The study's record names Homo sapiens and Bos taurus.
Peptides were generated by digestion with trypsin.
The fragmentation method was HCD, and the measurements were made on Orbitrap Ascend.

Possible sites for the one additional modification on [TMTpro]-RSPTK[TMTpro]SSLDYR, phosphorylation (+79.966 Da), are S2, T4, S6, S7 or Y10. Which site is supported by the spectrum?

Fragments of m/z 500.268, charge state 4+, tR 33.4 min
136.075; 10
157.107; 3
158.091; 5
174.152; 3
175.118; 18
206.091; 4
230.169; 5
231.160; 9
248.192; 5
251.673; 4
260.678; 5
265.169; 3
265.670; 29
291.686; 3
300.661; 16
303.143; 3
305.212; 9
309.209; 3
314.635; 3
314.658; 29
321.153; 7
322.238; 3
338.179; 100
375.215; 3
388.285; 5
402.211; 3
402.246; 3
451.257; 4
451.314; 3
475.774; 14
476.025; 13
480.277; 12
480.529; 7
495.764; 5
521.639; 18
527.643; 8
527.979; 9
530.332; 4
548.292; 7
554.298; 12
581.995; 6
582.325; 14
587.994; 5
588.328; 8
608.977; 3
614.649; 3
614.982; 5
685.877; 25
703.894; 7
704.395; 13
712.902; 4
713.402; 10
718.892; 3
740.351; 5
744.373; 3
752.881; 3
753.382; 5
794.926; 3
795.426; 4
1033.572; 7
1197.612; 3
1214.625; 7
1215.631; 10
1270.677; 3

For b2²⁺ at 314.658 and y9²⁺ at 685.877, S2 gives a match and placement on T4 gives none. The assignment to S2 agrees with b2²⁺ at 314.658, y9²⁺ at 685.877 and y6 at 740.351, while the assignment to S6 does not. S2 accounts for b2²⁺ at 314.658, y9²⁺ at 685.877 and y6 at 740.351, which S7 cannot do. The modification lies on S2, hence [TMTpro]-RS[Phospho]PTK[TMTpro]SSLDYR.

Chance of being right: 98%
Annotation: 338.179 y2, 314.658 b2²⁺, 265.670 b2-H3PO4²⁺, 685.877 y9²⁺, 175.118 y1, 475.774 p-H3PO4⁴⁺, 476.025 p-H3PO4⁴⁺ iso1, 554.298 b9³⁺, 136.075 imm. Y, 231.160 b1²⁺, 305.212 intact tag, 321.153 y2-NH3, 740.351 y6, 158.091 y1-NH3, 495.764 p-H2O⁴⁺, 530.332 b2-H3PO4, 157.107 y1-H2O